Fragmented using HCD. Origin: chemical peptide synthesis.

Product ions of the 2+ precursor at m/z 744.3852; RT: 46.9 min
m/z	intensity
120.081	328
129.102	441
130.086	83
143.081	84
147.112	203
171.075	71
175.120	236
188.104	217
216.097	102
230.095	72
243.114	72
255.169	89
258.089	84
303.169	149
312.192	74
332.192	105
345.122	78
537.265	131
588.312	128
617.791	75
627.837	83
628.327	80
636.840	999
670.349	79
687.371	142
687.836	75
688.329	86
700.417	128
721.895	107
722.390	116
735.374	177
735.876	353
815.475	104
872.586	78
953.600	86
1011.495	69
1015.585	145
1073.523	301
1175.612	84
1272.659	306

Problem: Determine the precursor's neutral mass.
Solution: Taking the proton mass 1.00728 off the m/z and then multiplying by 2 gives 1486.756 Da.

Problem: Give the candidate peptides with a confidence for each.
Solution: NTPC[+57.0215]SIKNQLGQK - very high

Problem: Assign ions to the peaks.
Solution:
129.102 → y1-H2O
130.086 → y1-NH3
147.112 → y1
188.104 → a2
216.097 → b2
230.095 → internal-PC[+57.0215]-CO
258.089 → internal-PC[+57.0215]
332.192 → y3
345.122 → internal-PC[+57.0215]S
588.312 → y10(2+)
627.837 → y11-H2O(2+)
628.327 → y11-NH3(2+)
636.840 → y11(2+)
670.349 → y6-NH3
687.371 → y6
735.374 → precursor-H2O(2+)
735.876 → precursor-NH3(2+)
815.475 → y7
1015.585 → y9
1175.612 → y10
1272.659 → y11

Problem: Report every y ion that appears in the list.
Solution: y1, y3, y6, y7, y9, y10 and y11.

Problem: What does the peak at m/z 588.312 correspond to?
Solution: m/z 588.312 corresponds to y10(2+), i.e. the last 10 residues (CSIKNQLGQK), charge 2+.

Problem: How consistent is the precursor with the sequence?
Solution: Theoretical m/z = 744.3854, thus error = -0.2 ppm.